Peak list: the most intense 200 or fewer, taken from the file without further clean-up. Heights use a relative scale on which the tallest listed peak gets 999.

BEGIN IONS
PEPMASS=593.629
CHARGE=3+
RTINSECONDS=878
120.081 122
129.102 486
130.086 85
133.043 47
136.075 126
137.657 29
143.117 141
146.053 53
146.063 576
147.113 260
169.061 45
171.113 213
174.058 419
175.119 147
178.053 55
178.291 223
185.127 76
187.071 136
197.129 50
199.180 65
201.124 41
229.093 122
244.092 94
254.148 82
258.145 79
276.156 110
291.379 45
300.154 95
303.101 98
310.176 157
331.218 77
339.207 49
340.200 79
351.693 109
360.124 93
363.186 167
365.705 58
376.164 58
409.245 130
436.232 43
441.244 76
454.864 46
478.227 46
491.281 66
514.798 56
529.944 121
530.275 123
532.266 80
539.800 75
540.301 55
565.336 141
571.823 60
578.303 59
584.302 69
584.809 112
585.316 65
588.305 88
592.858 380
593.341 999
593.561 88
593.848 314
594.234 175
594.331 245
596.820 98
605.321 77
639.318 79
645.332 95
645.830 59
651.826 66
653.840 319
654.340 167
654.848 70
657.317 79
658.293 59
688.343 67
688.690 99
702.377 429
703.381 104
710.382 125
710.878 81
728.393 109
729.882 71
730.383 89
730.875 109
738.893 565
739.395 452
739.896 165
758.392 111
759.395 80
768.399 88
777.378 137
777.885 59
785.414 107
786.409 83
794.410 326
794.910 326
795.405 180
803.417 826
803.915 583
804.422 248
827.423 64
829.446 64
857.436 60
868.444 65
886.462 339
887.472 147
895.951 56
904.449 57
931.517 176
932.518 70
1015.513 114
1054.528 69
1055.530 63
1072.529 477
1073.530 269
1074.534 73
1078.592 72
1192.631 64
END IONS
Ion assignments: 803.417 is y7, 146.063 is a1, 738.893 is y13 2+, 129.102 is y1-H2O, 739.395 is y13 2+ iso1, 702.377 is y6, 174.058 is b1, 794.410 is y14-H2O 2+, 794.910 is y14-H2O 2+ iso1, 653.840 is y11 2+, 147.113 is y1, 804.422 is y7 iso1, 171.113 is GI internal, 795.405 is y14-H2O 2+ iso2, 931.517 is y8, 654.340 is y11 2+ iso1, 363.186 is y3, 739.896 is y13 2+ iso2, 143.117 is GI-CO internal, 187.071 is EG internal, 710.382 is y12 2+, 120.081 is imm(F), 229.093 is NN internal, 276.156 is y2, 351.693 is y6 2+, 785.414 is y7-H2O, 703.381 is y6 iso1, 303.101 is b2, 596.820 is y10 2+, 300.154 is EGI internal, 645.332 is y11-NH3 2+, 360.124 is b3, 730.383 is y13-NH3 2+, 588.305 is y5-NH3, 130.086 is y1-NH3, 710.878 is y12 2+ iso1, 258.145 is y2-H2O, 340.200 is PNK internal, 605.321 is y5, 441.244 is KTPN internal, 539.800 is y9 2+, 1078.592 is y9, 729.882 is y13-H2O 2+, 932.518 is y8 iso1, 491.281 is y4, 1192.631 is y10, 645.830 is y11-NH3 2+ iso1, 376.164 is NNF internal, 540.301 is y9 2+ iso1, 169.061 is EG-H2O internal
Possible identities: {"[+42.0106]-MEGINNFKTPNKSEK": 0.99}
PTMs: acetylation on the N-terminus
Calculated monoisotopic mass: 1777.8669 Da
Intensity explained: 51%
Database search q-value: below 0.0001
Taxon: Mus musculus
Observed mass: 1777.865 Da

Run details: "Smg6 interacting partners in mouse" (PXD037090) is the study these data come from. Sample species: Mus musculus. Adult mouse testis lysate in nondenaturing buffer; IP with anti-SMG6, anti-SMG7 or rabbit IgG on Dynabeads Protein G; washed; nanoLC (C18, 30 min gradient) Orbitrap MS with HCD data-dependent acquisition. The digest was prepared with trypsin. Instrument and fragmentation method: LTQ Orbitrap Elite, HCD.